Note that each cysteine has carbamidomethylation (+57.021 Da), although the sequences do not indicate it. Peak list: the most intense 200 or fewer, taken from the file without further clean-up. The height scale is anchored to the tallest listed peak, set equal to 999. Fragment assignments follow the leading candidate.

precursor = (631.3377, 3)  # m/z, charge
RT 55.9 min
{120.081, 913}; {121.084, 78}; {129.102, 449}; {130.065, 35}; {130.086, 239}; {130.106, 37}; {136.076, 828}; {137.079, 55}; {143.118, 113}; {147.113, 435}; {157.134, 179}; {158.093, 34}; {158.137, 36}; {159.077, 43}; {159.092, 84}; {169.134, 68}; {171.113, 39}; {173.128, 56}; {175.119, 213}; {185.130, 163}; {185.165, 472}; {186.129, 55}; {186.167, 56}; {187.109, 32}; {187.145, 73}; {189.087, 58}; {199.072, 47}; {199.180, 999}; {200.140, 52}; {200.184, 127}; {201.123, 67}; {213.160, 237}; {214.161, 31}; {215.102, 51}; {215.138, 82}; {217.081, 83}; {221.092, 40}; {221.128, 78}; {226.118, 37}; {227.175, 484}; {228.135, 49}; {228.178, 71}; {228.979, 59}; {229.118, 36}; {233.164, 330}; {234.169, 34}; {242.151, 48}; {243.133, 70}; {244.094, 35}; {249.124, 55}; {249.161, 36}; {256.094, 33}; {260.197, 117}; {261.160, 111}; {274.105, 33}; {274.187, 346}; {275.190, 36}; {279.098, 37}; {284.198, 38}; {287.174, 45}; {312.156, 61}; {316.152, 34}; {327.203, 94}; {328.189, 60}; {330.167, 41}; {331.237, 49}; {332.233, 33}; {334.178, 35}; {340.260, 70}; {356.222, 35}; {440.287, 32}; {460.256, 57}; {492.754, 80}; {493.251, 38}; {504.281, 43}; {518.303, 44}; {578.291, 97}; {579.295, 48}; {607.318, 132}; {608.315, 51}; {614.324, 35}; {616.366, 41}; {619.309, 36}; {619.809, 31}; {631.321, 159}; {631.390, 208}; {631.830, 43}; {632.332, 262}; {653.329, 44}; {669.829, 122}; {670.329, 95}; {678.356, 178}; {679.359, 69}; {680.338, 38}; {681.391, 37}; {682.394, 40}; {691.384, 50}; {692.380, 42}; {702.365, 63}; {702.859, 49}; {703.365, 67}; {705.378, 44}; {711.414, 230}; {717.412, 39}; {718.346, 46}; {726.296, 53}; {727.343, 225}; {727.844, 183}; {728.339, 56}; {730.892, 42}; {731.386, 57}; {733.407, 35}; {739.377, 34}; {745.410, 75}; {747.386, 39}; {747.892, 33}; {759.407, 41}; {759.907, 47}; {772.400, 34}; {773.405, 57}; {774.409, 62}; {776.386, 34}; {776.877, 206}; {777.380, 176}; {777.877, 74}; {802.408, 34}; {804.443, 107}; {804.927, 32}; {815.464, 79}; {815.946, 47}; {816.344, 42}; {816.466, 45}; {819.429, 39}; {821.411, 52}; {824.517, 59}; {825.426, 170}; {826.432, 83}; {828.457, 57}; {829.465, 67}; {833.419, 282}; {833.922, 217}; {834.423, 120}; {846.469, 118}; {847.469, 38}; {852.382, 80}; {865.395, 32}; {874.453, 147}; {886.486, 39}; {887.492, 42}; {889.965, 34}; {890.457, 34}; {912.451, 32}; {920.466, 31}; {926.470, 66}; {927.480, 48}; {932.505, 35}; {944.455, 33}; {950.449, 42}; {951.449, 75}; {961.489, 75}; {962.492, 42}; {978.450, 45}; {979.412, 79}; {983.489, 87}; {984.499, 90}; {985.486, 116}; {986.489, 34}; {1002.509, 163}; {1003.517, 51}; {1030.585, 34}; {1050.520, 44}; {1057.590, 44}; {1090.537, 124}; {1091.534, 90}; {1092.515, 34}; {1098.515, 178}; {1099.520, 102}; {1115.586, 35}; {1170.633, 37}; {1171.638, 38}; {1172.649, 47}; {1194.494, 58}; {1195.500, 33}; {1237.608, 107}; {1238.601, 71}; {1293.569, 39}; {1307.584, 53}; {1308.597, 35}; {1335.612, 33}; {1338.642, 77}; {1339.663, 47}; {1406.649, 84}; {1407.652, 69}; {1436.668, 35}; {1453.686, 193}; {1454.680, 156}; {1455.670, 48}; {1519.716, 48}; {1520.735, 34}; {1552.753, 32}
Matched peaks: 199.18 -> a2 | 120.08 -> imm F | 227.18 -> b2 | 129.10 -> y1-H2O | 147.11 -> y1 | 833.42 -> y14 2+ | 130.09 -> y1-NH3 | 727.34 -> y12 2+ | 833.92 -> y14 2+ iso1 | 776.88 -> y13 2+ | 1453.69 -> y12 | 727.84 -> y12 2+ iso1 | 777.38 -> y13 2+ iso1 | 1454.68 -> y12 iso1 | 200.18 -> a2 iso1 | 1090.54 -> y9 | 669.83 -> y11 2+ | 834.42 -> y14 2+ iso2 | 846.47 -> y7 | 260.20 -> y2 | 1237.61 -> y10 | 670.33 -> y11 2+ iso1 | 1091.53 -> y9 iso1 | 121.08 -> imm F iso1 | 1338.64 -> y11 | 961.49 -> y8 | 777.88 -> y13 2+ iso2 | 228.18 -> b2 iso1 | 1238.60 -> y10 iso1 | 340.26 -> b3 | 328.19 -> internal LVD | 828.46 -> y7-H2O | 728.34 -> y12 2+ iso2 | 331.24 -> y3 | 962.49 -> y8 iso1 | 847.47 -> y7 iso1 | 130.11 -> y1-H2O iso1 | 619.31 -> y10 2+ | 1436.67 -> y12-NH3 | 889.97 -> y15 2+ | 316.15 -> internal VDT | 1552.75 -> y13 | 619.81 -> y10 2+ iso1
Hits:
1. IILVDTFEDERTEALK [99%]
Modifications: none; Monoisotopic mass: 1890.9939 Da; Mass error: -1.4 ppm; Explained intensity: 38%; Precursor neutral mass: 1890.991 Da; Residues the ladder does not order: E10-E13

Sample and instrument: Sample conditions: organism: Metallosphaera javensis; material: whole cells; treatment: none (host monoculture). Enzymatic digestion was performed using trypsin. The mass spectrometer used was Orbitrap Exploris 480, with HCD as the fragmentation method.